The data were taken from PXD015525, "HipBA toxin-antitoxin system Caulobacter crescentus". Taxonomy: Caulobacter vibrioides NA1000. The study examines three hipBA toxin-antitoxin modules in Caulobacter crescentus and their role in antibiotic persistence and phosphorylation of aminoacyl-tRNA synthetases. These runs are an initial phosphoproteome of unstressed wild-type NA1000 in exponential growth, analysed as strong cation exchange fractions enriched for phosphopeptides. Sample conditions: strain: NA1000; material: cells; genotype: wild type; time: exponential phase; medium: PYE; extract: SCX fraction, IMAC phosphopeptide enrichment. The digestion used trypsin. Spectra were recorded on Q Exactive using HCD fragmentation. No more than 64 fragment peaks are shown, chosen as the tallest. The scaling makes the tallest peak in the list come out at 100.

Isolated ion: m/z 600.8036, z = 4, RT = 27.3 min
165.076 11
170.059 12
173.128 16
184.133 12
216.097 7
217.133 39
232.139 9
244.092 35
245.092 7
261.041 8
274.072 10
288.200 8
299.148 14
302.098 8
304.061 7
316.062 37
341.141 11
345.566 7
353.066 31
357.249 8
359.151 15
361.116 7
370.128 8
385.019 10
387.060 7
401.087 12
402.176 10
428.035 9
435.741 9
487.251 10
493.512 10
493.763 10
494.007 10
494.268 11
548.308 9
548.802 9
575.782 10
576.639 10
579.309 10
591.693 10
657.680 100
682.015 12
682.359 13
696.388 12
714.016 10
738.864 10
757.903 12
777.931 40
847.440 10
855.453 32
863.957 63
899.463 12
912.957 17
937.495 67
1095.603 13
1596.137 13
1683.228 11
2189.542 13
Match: GGEWPFGDGRVFPAGPMREPLK
Chance of being right: 90%
Elemental formula: C110H162N30O29S; Mass error: +0.3 ppm; Share of listed intensity explained: 37%; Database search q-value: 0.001; From protein: Tetraacyldisaccharide 4'-kinase (lpxK, B8GYH3); Protein positions: 169-190; Neutral mass: 2399.185 Da
Ions assigned:
m/z 357.249: y_3
m/z 435.741: y_7²⁺
m/z 1095.603: y_10
m/z 548.308: y_10²⁺
m/z 777.931: y_14²⁺
m/z 863.957: y_16²⁺
m/z 937.495: y_17²⁺
m/z 657.680: y_18³⁺
m/z 244.092: b_3
m/z 216.097: a_3